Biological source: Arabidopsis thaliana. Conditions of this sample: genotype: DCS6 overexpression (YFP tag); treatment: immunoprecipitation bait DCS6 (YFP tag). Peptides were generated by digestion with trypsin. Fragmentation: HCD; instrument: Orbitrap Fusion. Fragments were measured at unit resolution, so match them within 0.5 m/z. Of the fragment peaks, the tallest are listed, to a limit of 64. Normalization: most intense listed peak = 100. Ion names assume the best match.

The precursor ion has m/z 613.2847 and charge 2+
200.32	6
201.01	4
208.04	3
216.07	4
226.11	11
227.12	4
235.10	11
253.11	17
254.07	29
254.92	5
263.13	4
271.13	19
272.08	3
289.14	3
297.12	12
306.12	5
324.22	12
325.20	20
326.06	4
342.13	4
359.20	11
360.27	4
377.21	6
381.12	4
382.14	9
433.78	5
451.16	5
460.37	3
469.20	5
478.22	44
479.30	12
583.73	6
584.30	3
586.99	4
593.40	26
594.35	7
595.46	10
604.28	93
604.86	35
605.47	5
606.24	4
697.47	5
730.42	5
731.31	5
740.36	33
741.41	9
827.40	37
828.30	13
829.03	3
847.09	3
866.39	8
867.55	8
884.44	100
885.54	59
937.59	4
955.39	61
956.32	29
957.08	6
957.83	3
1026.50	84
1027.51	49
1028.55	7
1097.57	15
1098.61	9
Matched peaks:
b3-H2O	253.11
b3-NH3	254.07
b3	271.13
y2-NH3	289.14
y2	306.12
b4-H2O	324.22
b4-NH3	325.20
b4	342.13
y3-H2O	359.20
y3	377.21
b5-H2O	381.12
b5-NH3	382.14
b6-NH3	469.20
y4	478.22
y4 M+1	479.30
y5	593.40
y5 M+1	594.35
precursor-H2O^2+	604.28
b8-H2O	730.42
b8-NH3	731.31
y6	740.36
y6 M+1	741.41
y7	827.40
y7 M+1	828.30
y8-H2O	866.39
y8	884.44
y8 M+1	885.54
y9	955.39
y9 M+1	956.32
y10	1026.50
y10 M+1	1027.51
y11	1097.57
y11 M+1	1098.61
Best hit: QAAAGSFDTAMR
Match confidence: 99%
Molecular formula: C50H80N16O18S
Theoretical neutral mass: 1224.5557 Da
Mass error: -0.7 ppm
Bond coverage: 10 of 11
Neutral mass: 1224.555 Da
Order not shown by the fragments: M11-R12